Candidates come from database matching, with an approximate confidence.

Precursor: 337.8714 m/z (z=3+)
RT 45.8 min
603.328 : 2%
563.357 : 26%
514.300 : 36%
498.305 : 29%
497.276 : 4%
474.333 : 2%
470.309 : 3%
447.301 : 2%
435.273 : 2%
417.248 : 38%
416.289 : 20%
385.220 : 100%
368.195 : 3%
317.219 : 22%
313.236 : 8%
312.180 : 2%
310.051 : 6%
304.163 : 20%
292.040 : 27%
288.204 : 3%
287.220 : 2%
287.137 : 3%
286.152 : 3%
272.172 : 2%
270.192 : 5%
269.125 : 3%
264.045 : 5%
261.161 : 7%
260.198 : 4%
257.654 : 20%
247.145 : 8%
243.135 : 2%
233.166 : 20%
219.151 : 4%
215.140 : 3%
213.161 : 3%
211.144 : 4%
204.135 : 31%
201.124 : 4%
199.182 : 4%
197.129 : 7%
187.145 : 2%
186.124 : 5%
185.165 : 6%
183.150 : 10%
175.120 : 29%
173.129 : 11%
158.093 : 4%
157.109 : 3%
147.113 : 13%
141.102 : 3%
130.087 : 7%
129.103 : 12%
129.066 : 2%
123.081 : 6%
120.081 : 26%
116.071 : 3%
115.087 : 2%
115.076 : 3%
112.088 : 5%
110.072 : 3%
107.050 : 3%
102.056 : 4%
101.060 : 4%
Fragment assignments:
385.220: b3
417.248: y3
514.300: y4
498.305: b4
175.120: y1
257.654: y4(2+)
304.163: y2
183.150: int. LP-28
112.088: R-17 immonium
270.192: b2
158.093: y1-17
211.144: int. LP
102.056: E immonium
497.276: y4-17
287.137: y2-17
215.140: int. IE-28
368.195: b3-17
470.309: a4
157.109: y1-18
286.152: y2-18
243.135: int. IE
Suggested sequence: RLDLPIER, 99%
PTMs: none
Calculated mass: 1010.5873 Da
Mass error: +5.0 ppm
Share of listed intensity explained: 49%

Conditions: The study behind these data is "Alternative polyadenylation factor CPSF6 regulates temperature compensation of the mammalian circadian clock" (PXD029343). Sample organism: Homo sapiens. The sample: strain: U-2 OS; material: cells. Enzyme: trypsin. Mass spectrometer Q Exactive HF, fragmentation HCD.